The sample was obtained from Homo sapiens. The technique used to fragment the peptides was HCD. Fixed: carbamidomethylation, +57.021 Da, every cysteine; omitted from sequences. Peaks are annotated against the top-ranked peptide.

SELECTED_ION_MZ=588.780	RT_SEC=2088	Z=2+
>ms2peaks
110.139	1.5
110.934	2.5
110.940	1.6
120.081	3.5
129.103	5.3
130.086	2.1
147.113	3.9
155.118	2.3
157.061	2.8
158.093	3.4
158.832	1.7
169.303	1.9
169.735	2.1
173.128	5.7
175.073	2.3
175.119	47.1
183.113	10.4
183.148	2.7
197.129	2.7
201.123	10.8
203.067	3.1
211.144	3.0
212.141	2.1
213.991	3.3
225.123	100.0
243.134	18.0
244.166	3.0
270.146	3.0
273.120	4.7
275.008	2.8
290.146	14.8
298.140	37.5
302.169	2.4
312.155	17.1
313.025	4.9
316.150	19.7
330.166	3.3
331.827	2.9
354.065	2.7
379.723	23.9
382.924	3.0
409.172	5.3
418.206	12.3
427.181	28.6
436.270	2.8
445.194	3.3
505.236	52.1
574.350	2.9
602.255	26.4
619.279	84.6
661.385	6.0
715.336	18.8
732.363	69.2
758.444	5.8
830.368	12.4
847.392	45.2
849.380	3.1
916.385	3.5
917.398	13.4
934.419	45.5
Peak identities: {"175.12": "y1 +R", "290.15": "y2 +D", "418.21": "y3 +Q", "505.24": "y4 +S", "619.28": "y5 +N", "732.36": "y6 +L", "847.39": "y7 +D", "934.42": "y8 +S", "243.13": "b2 +(+42.01)-SL", "330.17": "b3 +S", "445.19": "b4 +D", "158.09": "y1-NH3", "273.12": "y2-NH3", "602.26": "y5-NH3", "715.34": "y6-NH3", "830.37": "y7-NH3", "917.40": "y8-NH3", "225.12": "b2-H2O", "312.16": "b3-H2O", "427.18": "b4-H2O", "302.17": "a3", "173.13": "int LS-CO", "175.07": "int SD-CO", "183.11": "int LS-H2O", "201.12": "int LS", "203.07": "int SD", "298.14": "int LSD-H2O", "316.15": "int LSD"}
Proposed peptide: (+42.01)-SLSDLNSQDR, 0.99
Chemical formula: C46H77N15O21 | Bond coverage: 8 of 9 | Protein's organism: Homo sapiens | Observed mass: 1175.545 Da